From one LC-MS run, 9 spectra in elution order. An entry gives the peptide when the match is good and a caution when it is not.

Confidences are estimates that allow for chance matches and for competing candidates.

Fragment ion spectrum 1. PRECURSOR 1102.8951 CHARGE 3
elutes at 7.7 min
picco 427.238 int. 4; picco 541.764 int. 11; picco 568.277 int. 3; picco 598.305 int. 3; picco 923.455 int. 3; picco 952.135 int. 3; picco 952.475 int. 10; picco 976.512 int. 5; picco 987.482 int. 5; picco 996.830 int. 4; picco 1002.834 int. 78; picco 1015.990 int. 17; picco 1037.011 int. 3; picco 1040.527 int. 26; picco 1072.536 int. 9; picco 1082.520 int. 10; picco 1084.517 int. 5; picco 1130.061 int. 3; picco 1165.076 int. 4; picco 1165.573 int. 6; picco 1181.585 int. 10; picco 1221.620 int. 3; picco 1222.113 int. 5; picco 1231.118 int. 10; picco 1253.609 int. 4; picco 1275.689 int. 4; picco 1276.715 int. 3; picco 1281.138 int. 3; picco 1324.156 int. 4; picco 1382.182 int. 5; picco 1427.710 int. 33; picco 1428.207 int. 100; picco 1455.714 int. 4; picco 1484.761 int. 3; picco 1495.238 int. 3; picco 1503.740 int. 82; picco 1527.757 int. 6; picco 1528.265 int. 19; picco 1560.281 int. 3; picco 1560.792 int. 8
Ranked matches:
1) SVIPFDSVVFAIGQTIDSSFIPSEHDSVVGR isolated at M+1	90%
Mods: none
Theoretical neutral mass: 3304.6616 Da
Share of listed intensity explained: 56%
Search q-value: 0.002
Residues the ladder does not order: S1-V2, P4-D6, S7-V8, F10-A11, T15-F20, P22-R31
Annotation:
1082.520: y10
541.764: y10^2
598.305: y11^2
923.455: y17^2
987.482: y18^2
1015.990: y19^2
1072.536: y20^2
1181.585: y22^2
1231.118: y23^2
1324.156: y25^2
1503.740: y28^2
1002.834: y28^3
1560.281: y29^2
1040.527: y29^3
1275.689: b12
1222.113: y23-H2O^2
1495.238: y28-NH3^2
1560.792: y29^2 iso1

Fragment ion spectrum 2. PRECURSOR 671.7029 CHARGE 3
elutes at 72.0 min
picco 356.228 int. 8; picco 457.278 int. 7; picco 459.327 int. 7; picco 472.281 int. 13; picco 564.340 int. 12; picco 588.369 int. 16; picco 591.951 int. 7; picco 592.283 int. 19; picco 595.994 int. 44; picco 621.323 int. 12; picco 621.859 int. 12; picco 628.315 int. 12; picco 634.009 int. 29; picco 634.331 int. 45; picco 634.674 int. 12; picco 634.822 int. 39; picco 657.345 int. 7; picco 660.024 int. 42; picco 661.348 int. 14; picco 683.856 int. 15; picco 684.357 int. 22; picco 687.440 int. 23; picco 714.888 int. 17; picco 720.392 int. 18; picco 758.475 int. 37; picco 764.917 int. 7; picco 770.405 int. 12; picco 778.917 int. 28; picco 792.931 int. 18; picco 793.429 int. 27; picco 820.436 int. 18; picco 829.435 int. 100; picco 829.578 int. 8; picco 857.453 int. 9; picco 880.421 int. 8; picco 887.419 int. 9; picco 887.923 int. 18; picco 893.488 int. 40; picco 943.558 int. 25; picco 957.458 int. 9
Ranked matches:
1) INKTQAN[+0.9840]DALNAAVEAIKK	80%
2) INKTQ[+0.9840]ANDALNAAVEAIKK	15%
Positional isomers that this scan does not fully resolve.
Annotation (top candidate):
459.327: y4
588.369: y5
687.440: y6
758.475: y7
943.558: y9
472.281: y9^2
564.340: y11^2
621.859: y12^2
714.888: y14^2
778.917: y15^2
829.435: y16^2
893.488: y17^2
595.994: y17^3
634.009: y18^3
356.228: b3
457.278: b4
957.458: b9
628.315: b12^2
770.405: y15-NH3^2
820.436: y16-H2O^2

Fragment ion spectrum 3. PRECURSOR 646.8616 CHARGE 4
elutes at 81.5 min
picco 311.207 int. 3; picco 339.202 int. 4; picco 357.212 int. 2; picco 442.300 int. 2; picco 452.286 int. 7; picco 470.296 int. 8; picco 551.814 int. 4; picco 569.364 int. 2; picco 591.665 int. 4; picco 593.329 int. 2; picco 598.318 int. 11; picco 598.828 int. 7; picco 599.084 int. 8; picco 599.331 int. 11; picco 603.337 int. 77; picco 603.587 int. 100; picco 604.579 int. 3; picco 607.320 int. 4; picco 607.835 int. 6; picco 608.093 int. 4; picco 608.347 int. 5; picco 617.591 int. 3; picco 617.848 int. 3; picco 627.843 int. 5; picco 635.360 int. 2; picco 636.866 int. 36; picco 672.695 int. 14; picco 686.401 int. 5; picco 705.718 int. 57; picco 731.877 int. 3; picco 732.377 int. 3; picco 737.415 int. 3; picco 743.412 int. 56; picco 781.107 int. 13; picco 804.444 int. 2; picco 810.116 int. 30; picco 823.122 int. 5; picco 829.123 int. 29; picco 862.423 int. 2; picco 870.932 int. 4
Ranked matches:
1) VGSLLVNQ[+0.9840]GDKTVGIITETDIVRR	50%
2) VGSLLVN[+0.9840]QGDKTVGIITETDIVRR	30%
Positional isomers that this scan does not fully resolve.
Annotation (top candidate):
551.814: y9^2
636.866: y11^2
686.401: y12^2
591.665: y16^3
672.695: y18^3
705.718: y19^3
743.412: y20^3
781.107: y21^3
810.116: y22^3
607.835: y22^4
829.123: y23^3
357.212: b4
470.296: b5
569.364: b6
607.320: b12^2
339.202: b4-H2O
452.286: b5-H2O
598.318: b12-H2O^2
442.300: a5

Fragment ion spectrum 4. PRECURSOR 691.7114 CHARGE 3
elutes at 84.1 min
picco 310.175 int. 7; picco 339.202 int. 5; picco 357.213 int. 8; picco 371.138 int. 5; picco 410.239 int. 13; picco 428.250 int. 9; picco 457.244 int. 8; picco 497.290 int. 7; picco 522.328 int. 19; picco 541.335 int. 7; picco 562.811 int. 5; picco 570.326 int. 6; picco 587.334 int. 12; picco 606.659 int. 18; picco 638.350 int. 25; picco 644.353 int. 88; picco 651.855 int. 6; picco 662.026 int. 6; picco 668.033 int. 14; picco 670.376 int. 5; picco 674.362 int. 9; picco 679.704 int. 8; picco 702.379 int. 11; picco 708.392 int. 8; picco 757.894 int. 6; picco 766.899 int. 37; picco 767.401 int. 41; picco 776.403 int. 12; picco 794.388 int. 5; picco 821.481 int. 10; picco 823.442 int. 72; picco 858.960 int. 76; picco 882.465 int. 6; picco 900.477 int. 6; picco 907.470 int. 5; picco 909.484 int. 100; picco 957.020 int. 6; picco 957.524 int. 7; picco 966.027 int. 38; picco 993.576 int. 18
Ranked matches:
1) AALTALQ[+0.9840]TESHKLADIVYK	99%
Mods: deamidation on Q7
Theoretical neutral mass: 2072.1154 Da
Precursor error: -1.4 ppm
Share of listed intensity explained: 85%
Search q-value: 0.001
Residues the ladder does not order: S10-K12, A14-D15, I16-V17, Y18-K19
Annotation:
310.175: y2
522.328: y4
708.392: y6
821.481: y7
587.334: y10^2
651.855: y11^2
702.379: y12^2
766.899: y13^2
823.442: y14^2
858.960: y15^2
909.484: y16^2
606.659: y16^3
966.027: y17^2
644.353: y17^3
668.033: y18^3
357.213: b4
428.250: b5
541.335: b6
670.376: b7
776.403: b15^2
757.894: y13-H2O^2
957.020: y17-H2O^2
339.202: b4-H2O
410.239: b5-H2O
674.362: b13-H2O^2
767.401: b15-H2O^2
957.524: y17-H2O^2 iso1

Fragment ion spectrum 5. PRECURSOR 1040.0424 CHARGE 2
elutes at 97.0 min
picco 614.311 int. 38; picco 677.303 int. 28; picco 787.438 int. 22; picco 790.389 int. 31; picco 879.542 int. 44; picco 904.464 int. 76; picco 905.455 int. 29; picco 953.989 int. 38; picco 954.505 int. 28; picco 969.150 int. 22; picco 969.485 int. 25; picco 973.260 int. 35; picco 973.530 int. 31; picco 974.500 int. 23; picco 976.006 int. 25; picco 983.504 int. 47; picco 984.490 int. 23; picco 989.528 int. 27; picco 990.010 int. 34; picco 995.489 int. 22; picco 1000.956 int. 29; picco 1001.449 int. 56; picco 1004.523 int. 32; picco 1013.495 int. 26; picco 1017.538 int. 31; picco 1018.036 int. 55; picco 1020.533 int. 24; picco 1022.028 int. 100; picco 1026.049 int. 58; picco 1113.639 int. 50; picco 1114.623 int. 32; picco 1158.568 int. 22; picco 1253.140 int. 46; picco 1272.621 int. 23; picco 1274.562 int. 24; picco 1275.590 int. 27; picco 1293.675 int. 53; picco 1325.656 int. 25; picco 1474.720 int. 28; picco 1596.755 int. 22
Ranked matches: no reliable match

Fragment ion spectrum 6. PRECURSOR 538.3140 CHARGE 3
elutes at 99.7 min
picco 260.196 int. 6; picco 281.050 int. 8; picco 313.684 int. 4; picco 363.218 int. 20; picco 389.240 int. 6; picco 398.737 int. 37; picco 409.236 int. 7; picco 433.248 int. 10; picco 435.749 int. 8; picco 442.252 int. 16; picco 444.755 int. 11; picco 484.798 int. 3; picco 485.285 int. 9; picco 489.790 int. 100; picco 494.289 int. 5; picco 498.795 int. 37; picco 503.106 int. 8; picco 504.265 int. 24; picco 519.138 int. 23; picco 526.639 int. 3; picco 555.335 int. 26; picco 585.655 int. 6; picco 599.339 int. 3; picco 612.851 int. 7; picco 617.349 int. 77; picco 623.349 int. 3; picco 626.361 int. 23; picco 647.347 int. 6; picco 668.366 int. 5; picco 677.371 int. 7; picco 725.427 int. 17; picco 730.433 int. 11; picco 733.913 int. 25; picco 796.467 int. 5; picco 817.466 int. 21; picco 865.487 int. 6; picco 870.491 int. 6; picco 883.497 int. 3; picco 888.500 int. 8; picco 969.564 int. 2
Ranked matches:
1) RGIDLAVASIIN[+0.9840]ELK	99%
Mods: deamidation on N12
Theoretical neutral mass: 1611.9196 Da
Precursor error: +0.4 ppm
Share of listed intensity explained: 86%
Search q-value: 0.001
Residues the ladder does not order: R1-A6
Annotation:
260.196: y2
389.240: y3
504.265: y4
617.349: y5
730.433: y6
817.466: y7
409.236: y7^2
888.500: y8
444.755: y8^2
494.289: y9^2
626.361: b6
313.684: b6^2
725.427: b7
363.218: b7^2
796.467: b8
398.737: b8^2
883.497: b9
442.252: b9^2
498.795: b10^2
612.851: b12^2
677.371: b13^2
733.913: b14^2
599.339: y5-H2O
870.491: y8-H2O
435.749: y8-H2O^2
969.564: y9-H2O
485.285: y9-H2O^2
865.487: b9-H2O
433.248: b9-H2O^2
489.790: b10-H2O^2
668.366: b13-H2O^2

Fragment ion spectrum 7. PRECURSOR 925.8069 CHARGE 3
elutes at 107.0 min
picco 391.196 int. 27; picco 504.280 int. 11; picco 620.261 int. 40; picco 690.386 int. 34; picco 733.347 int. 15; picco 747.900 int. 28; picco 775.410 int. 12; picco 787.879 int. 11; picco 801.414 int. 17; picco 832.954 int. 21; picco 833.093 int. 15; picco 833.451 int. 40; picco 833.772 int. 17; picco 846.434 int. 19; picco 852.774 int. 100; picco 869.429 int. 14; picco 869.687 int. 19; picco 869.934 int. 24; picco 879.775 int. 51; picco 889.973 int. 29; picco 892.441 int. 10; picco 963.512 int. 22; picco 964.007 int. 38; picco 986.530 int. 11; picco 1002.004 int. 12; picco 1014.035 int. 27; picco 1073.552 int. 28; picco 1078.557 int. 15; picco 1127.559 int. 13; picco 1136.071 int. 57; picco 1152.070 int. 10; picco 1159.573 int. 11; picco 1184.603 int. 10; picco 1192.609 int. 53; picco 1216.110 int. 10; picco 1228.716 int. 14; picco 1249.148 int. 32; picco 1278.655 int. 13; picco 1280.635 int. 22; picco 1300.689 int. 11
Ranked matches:
1) NYLLDETFNGLDPSGVFFLKDTIR isolated at M+1	90%
Mods: none
Theoretical neutral mass: 2773.3963 Da
Share of listed intensity explained: 46%
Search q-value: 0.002
Residues the ladder does not order: N1-Y2, G10-L11, P13-K20, D21-R24
Annotation:
690.386: y12^2
747.900: y13^2
832.954: y15^2
889.973: y16^2
963.512: y17^2
1014.035: y18^2
1078.557: y19^2
1192.609: y21^2
1249.148: y22^2
391.196: b3
504.280: b4
1136.071: b20^2
1127.559: b20-NH3^2
833.451: y15^2 iso1
964.007: y17^2 iso1

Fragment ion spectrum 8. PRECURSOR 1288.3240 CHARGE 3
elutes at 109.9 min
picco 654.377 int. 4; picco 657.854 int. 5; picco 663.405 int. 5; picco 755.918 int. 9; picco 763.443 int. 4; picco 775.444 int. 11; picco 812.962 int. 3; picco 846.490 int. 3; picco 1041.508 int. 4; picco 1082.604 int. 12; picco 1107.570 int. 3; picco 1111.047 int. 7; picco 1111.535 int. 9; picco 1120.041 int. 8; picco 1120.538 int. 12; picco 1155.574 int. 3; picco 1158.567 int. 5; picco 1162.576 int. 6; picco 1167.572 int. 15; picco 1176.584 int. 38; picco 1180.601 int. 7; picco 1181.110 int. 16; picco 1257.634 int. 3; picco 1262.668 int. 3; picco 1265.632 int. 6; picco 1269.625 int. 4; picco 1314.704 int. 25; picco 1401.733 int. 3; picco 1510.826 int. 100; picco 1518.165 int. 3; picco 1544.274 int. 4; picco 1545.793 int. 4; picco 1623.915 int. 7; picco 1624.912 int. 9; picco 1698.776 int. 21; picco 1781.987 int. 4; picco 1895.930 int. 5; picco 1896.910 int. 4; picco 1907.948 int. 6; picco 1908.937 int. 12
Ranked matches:
1) MDIQQMVDEHLSTGLPVSVSAIPVPLEEAPSFGVIR isolated at M+1	60%
Annotation:
775.444: y7
846.490: y8
1314.704: y12
657.854: y12^2
1510.826: y14
755.918: y14^2
1623.915: y15
1781.987: y17
1082.604: y21^2
1698.776: b15
1120.041: b21^2
1176.584: b22^2
1544.274: b29^2
1111.047: b21-H2O^2
1111.535: b21-NH3^2
1167.572: b22-H2O^2
1265.632: b24-H2O^2
1120.538: b21^2 iso1
1624.912: y15 iso1

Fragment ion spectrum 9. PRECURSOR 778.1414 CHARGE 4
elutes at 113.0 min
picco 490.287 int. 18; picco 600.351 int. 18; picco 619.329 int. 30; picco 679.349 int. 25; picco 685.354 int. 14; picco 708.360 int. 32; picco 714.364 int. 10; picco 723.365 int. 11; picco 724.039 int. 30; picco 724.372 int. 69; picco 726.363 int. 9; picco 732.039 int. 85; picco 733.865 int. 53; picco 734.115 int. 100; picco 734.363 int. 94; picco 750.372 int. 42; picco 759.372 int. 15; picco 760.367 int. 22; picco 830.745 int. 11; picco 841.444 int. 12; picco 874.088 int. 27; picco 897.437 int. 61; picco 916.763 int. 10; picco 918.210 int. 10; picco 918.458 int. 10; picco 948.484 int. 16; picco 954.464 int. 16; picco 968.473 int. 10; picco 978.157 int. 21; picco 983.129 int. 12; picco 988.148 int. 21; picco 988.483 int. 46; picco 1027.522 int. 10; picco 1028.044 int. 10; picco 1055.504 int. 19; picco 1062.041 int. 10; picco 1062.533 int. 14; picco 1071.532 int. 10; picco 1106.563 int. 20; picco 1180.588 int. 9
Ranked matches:
1) IYAESQ[+0.9840]KSPAHLELIVDSASAFMEEITK isolated at M+1	90%
Mods: deamidation on Q6
Theoretical neutral mass: 3107.5373 Da
Share of listed intensity explained: 45%
Residues the ladder does not order: I1-S8, P9-I15, V16-D17, S18-A19
Annotation:
490.287: y4
619.329: y5
750.372: y6
897.437: y7
968.473: y8
1055.504: y9
734.363: y20^3
841.444: b15^2
948.484: b17^2
1027.522: b19^2
685.354: b19^3
714.364: b20^3
1106.563: b21^2
830.745: b23^3
916.763: b25^3
954.464: b26^3
988.148: b27^3
1062.041: b20-H2O^2
1062.533: b20-NH3^2
988.483: b27^3 iso1

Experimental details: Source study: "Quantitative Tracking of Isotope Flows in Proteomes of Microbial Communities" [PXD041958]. The study develops a proteomic stable isotope probing method that identifies and quantifies 15N incorporation into thousands of proteins from microbial community samples. It was validated with acid mine drainage biofilm standards of known 15N enrichment and then used to follow 15N flow from established into regrowing biofilms over time. These runs are repeat injections of one dynamic SIP sample at the first time point. Sample conditions: organism: acid mine drainage microbial community; material: biofilm; time: time point 0; setting: laboratory bioreactor, 40 °C, aerobic. The peptides come from proteins digested with trypsin. Instrument: LTQ Orbitrap Velos, CID.